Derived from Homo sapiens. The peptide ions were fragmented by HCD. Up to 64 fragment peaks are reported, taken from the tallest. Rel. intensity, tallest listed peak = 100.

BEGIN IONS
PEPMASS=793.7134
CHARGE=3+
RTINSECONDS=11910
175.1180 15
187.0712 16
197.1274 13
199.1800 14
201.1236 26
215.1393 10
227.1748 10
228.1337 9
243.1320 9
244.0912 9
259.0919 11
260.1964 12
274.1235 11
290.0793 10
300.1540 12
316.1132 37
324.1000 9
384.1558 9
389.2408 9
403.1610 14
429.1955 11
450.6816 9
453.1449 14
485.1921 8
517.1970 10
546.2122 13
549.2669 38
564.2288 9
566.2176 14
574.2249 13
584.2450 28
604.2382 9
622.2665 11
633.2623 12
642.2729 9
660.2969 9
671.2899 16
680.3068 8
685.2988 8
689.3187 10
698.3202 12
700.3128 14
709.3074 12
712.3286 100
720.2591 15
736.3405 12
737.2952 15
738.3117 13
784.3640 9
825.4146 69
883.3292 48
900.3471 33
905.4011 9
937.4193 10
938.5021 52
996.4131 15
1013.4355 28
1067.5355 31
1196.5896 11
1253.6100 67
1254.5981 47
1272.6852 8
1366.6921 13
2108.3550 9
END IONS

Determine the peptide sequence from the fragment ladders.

The precursor's neutral mass is 2378.118 Da, given m/z 793.7134 and charge 3+.

y series from the C-terminal end, starting value H2O + H+ (19.018):
y2 260.1964: +241.1786 = a gap that fits K + L/I (order open)
y3 389.2408: +129.0444 = E
y4 549.2669: +160.0261 = C(+57.02)
y5 712.3286: +163.0617 = Y
y6 825.4146: +113.0860 = L/I
y7 938.5021: +113.0875 = L/I
y8 1067.5355: +129.0334 = E
y9 1196.5896: +129.0541 = E
y10 1253.6100: +57.0204 = G
y11 1366.6921: +113.0821 = L/I
What remains between the final y ion and the whole peptide (MH+)? 1012.43 = residues left unassigned

b series from the N-terminal end, starting value H+ (1.007):
b2 274.1235: +273.1162 = a gap that fits C(+57.02) + L/I, or S + W (order open)
b(n) 574.2249: +300.1014 = residues left unassigned
b(n) 737.2952: +163.0703 = Y
b(n) 900.3471: +163.0519 = Y
b(n) 1013.4355: +113.0884 = L/I

So far the sequence reads <gap 273.1162><gap 300.1014>YYLLGEELLYC(+57.02)E<gap 241.1786>, with masses in place of the unread parts. Any L could be I.

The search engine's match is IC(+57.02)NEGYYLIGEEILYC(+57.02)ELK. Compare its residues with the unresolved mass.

- IC(+57.02): calculated 273.115, observed 273.1162
- NEG: calculated 300.107, observed 300.1014
- LK: calculated 241.179, observed 241.1786
Whole peptide: calculated 2378.117 Da, measured 2378.118.

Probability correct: 0.99
Annotation:
- 260.1964: y2 +LK
- 389.2408: y3 +E
- 549.2669: y4 +C(+57.02)
- 712.3286: y5 +Y
- 825.4146: y6 +L
- 938.5021: y7 +I
- 1067.5355: y8 +E
- 1196.5896: y9 +E
- 1253.6100: y10 +G
- 1366.6921: y11 +I
- 274.1235: b2 +IC(+57.02)
- 574.2249: b5 +NEG
- 737.2952: b6 +Y
- 900.3471: b7 +Y
- 1013.4355: b8 +L
- 720.2591: b6-NH3
- 883.3292: b7-NH3
- 996.4131: b8-NH3
- 187.0712: int. EG
- 199.1800: int. LI-CO
- 215.1393: int. EI-CO
- 227.1748: int. LI
- 243.1320: int. EI
- 244.0912: int. NE
- 259.0919: int. EE
- 290.0793: int. C(+57.02)E
- 300.1540: int. IGE
- 316.1132: int. GEE
- 324.1000: int. YC(+57.02)
- 384.1558: int. GYY
- 403.1610: int. C(+57.02)EL
- 429.1955: int. IGEE
- 453.1449: int. YC(+57.02)E